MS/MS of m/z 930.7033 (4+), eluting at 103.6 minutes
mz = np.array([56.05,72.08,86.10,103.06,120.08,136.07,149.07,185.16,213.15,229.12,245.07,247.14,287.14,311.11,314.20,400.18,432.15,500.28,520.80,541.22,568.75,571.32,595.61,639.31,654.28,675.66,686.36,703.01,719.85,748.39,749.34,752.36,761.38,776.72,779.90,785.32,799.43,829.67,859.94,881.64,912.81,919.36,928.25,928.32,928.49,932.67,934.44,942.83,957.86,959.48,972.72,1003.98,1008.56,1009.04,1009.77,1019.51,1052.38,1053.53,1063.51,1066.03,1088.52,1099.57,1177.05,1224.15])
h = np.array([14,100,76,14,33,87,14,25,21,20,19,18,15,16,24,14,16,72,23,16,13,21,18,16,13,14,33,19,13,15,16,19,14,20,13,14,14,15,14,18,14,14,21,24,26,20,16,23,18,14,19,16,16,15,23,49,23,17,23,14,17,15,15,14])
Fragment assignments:
ion	m/z
y4+	500.28
y5+	571.32
y6+	686.36
y7+	799.43
y9+	1019.51
y13++	749.34
b15++	761.38
b12-NH3++	639.31
b20-H2O++	1003.98
b21-H2O++	1053.53
a2+	185.16
int. VE	229.12
int. ED	245.07
V immonium	72.08
L/I immonium	86.10
F immonium	120.08
Y immonium	136.07
Ranking: {"LVTVEEGFPQHGVGAEICASVVEDSFGYLDAPVER": "low"}
Measured neutral mass: 3718.784 Da

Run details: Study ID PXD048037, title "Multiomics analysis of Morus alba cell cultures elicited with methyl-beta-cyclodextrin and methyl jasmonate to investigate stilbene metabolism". The material is from Morus alba. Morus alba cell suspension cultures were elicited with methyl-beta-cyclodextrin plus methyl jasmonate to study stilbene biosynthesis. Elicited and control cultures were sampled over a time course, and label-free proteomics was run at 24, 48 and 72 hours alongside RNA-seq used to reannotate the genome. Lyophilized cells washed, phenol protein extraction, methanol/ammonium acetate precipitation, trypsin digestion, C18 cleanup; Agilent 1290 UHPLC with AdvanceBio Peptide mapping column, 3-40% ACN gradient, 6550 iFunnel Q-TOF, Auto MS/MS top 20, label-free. The sample: material: suspension culture cells; extract: total protein, phenol extraction, tryptic digest. Protein digestion was performed with trypsin. Run on 6550 iFunnel Q-TOF LC/MS, fragmented with CID.